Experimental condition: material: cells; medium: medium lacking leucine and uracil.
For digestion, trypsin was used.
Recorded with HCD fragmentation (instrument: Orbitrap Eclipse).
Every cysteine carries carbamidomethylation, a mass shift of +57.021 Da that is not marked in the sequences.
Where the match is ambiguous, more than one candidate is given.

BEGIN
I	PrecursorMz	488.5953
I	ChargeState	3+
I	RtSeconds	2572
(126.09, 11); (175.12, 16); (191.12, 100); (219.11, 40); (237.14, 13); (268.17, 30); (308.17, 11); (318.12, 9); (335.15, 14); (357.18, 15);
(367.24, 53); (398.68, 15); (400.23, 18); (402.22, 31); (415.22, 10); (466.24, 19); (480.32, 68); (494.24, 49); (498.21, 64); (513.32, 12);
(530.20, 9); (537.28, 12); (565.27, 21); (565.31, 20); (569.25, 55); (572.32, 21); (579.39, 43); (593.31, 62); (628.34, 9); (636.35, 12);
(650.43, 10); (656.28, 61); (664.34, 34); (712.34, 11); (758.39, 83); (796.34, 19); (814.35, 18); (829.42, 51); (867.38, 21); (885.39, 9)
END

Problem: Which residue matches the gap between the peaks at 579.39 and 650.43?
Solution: Observed difference: 71.04. Matching residue: alanine (A). Residue mass: 71.04.

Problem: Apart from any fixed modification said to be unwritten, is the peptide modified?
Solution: Yes. What should be reported: acetylation on K2.

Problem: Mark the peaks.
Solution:
126.09: immonium K(ac)-NH3
175.12: y1
268.17: b2
318.12: y2-NH3
335.15: y2
367.24: b3
398.68: y7-H2O^2+
480.32: b4
498.21: y3
565.31: b11^2+
569.25: y4
579.39: b5
650.43: b6
656.28: y5
796.34: y7-H2O
814.35: y7
867.38: y8-H2O
885.39: y8

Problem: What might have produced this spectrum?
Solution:
  PK[+42.0106]VLVAGTSAYCR (0.98)

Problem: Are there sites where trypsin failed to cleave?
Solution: There are none.

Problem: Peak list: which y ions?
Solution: y1, y2, y3, y4, y5, y7 and y8.